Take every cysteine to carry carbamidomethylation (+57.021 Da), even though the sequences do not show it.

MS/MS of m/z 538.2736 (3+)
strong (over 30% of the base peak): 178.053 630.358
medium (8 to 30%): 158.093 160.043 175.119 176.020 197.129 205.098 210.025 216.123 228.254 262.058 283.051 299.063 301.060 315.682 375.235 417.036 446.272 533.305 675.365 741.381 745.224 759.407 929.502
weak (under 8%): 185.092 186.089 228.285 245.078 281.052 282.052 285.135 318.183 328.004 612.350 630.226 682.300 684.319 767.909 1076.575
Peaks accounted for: {"175.119": "y1", "375.235": "y3", "446.272": "y4", "533.305": "y5", "630.358": "y6", "315.682": "y6(2+)", "759.407": "y7", "929.502": "y9", "1076.575": "y10", "186.089": "b2", "612.350": "y6-H2O", "158.093": "a2", "185.092": "internal PS", "205.098": "internal FG", "285.135": "internal HF", "318.183": "internal FGL"}
Best hit: NADVHFGLEPSASIR [firm, 99%]
Mods: none
Chemical formula: C70H109N21O23
Monoisotopic mass: 1611.8005 Da
Backbone bonds with an ion: 9 of 14
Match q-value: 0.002
Neutral mass: 1611.799 Da

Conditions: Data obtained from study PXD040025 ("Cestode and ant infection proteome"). The analysed material came from Temnothorax nylanderi. Digestion of the proteins employed trypsin. Spectra were acquired by HCD fragmentation; the instrument was Q Exactive HF.